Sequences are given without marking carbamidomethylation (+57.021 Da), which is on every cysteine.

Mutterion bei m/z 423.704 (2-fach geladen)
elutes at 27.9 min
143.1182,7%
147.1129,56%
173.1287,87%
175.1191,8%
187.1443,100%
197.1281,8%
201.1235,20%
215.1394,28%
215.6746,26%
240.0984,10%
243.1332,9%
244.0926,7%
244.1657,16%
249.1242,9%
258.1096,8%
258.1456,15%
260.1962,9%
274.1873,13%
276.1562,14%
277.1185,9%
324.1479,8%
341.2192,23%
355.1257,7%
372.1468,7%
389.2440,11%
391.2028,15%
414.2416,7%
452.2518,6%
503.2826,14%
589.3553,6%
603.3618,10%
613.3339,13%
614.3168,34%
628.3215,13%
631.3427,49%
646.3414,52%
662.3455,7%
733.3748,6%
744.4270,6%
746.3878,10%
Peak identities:
* 147.1129 = y1 +K
* 244.1657 = y2 +P
* 341.2192 = y3 +P
* 452.2518 = y4-18
Candidate: NDFEPPK (confidence 0.90)
PTMs: none
Chemical formula: C38H55N9O13
Cleavages seen: 3 of 6
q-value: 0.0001
Species: Bos taurus
Order not fixed by the main ion series: N1-E4

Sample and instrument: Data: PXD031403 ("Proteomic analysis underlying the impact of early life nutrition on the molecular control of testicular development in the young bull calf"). The analysed material came from Bos taurus. Sample details: material: testes parenchyma. Proteins were subjected to digestion with trypsin. Instrument = Q Exactive; fragmentation = HCD.